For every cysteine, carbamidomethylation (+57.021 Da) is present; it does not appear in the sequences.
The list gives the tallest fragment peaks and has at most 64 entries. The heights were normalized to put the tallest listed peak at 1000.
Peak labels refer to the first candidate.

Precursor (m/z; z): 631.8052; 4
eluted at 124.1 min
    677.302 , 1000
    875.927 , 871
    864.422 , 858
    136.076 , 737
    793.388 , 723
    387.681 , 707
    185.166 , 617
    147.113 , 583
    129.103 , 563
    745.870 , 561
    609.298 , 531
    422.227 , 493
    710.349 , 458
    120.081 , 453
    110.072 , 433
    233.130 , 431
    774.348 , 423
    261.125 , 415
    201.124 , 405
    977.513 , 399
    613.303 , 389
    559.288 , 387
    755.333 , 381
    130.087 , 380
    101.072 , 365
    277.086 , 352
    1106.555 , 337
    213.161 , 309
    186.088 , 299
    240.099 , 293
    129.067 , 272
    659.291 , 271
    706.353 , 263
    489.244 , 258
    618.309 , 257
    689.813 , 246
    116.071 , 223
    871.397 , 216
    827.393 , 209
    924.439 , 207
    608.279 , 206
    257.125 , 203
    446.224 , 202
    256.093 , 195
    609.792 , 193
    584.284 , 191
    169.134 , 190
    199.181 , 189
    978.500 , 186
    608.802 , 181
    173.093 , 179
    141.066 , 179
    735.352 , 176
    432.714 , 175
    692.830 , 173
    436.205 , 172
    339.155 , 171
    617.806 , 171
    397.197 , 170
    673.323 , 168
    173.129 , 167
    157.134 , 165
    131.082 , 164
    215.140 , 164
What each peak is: immonium Q 101.072; immonium H 110.072; immonium F 120.081; AG internal 129.067; y(1)-H2O 129.103; y(1)-NH3 130.087; immonium Y 136.076; y(1) 147.113; a(2) 185.166; GQ internal 186.088; b(2) 213.161; PY-CO internal 233.130; QQ internal 257.125; PY internal 261.125; M(ox)E internal 277.086; y(7)++ 397.197; y(4) 422.227; y(8)++ 432.714; b(4) 489.244; y(5) 559.288; y(16)+++ 584.284; y(11)-H2O++ 608.802; y(11)-NH3++ 609.298; b(6)-CH4SO 613.303; y(11)++ 617.806; y(11)++ isotope 618.309; b(6)-H2O 659.291; y(12)-NH3++ 673.323; b(6) 677.302; y(6) 706.353; y(13)++ 710.349; y(14)++ 745.870; b(7) 774.348; y(7) 793.388; y(15)++ 827.393; y(8) 864.422; b(8) 871.397; y(16)++ 875.927; y(17)++ 924.439; y(9) 977.513; y(10) 1106.555
Top candidate: VLM(ox)EMGPPYAGQQELASFHSTSK
Chance of being right: 0.65
Could also be: VLMEM(ox)GPPYAGQQELASFHSTSK - 0.30
Protein's organism: Homo sapiens

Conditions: The sample analysed here came from Homo sapiens. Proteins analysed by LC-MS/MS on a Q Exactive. Experimental condition: method: Q Exactive, LC-MS/MS. Digestion of the proteins employed trypsin. Acquired with HCD fragmentation.